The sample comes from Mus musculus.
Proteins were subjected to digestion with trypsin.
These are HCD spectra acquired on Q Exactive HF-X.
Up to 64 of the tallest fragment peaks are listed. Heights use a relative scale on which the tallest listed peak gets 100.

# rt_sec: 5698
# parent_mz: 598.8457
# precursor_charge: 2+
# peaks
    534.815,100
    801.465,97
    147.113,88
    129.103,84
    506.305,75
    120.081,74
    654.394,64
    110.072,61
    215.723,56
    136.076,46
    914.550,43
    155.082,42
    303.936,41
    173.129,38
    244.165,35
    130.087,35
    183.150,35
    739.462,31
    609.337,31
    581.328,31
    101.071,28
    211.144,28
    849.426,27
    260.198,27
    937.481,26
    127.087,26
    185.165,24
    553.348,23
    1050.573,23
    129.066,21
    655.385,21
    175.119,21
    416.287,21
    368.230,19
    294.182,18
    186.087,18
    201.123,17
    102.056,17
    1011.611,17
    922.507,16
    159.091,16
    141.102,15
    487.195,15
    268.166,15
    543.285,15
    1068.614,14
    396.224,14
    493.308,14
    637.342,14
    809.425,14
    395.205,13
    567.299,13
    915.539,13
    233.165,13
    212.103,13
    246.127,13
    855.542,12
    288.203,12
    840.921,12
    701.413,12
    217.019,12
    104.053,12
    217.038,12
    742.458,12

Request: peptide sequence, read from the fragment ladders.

The 2+ precursor at m/z 598.8457 corresponds to a neutral mass of 1195.677 Da.

For the y series, read from the C-terminus and start from water plus a proton (19.018):
y1 147.113: +128.095 = K
y2 260.198: +113.085 = L/I
y(n) 416.287: +156.089 = a gap that may be R, or G + V (this step gives no order)
y(n) 553.348: +137.061 = H
y(n) 654.394: +101.046 = T
y(n) 801.465: +147.071 = F
y(n) 914.550: +113.085 = L/I
y(n) 1011.611: +97.061 = P
y(n) 1068.614: +57.003 = G
From the last y ion up to MH+: 128.07 = a gap that may be Q, or A + G (this step gives no order)

b ladder from the N-terminus, baseline proton = 1.007:
b(n) 129.066: +128.059 = a gap that may be Q, or A + G (this step gives no order)
b(n) 186.087: +57.021 = G
b(n) 396.224: +210.137 = a gap that may be L/I + P (this step gives no order)
b(n) 937.481: +541.257 = a gap that this step does not resolve
b(n) 1050.573: +113.092 = L/I
Last b ion to MH+ minus water: 128.10 = K

Putting the steps together: <gap 128.059>GPLFTH<gap 156.089>LK. This is not a full sequence. I and L are not distinguished.

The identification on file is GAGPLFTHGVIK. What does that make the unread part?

128.059 = GA (calculated 128.059)
156.089 = GV (calculated 156.090)
Total: 1195.671 Da calculated, 1195.677 Da from the precursor.

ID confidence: 0.99
Matched peaks: 101.071 = a2, 110.072 = imm(H), 120.081 = imm(F), 127.087 = internal GP-CO, 129.066 = b2, 129.103 = y1-H2O, 130.087 = y1-NH3, 147.113 = y1, 155.082 = internal GP, 183.150 = internal PL-CO, 186.087 = b3, 211.144 = internal PL, 260.198 = y2, 268.166 = internal GPL, 368.230 = a5, 395.205 = internal THGV, 396.224 = b5, 416.287 = y4, 506.305 = y9++, 534.815 = y10++, 553.348 = y5, 654.394 = y6, 801.465 = y7, 914.550 = y8, 937.481 = b10, 1011.611 = y9, 1050.573 = b11, 1068.614 = y10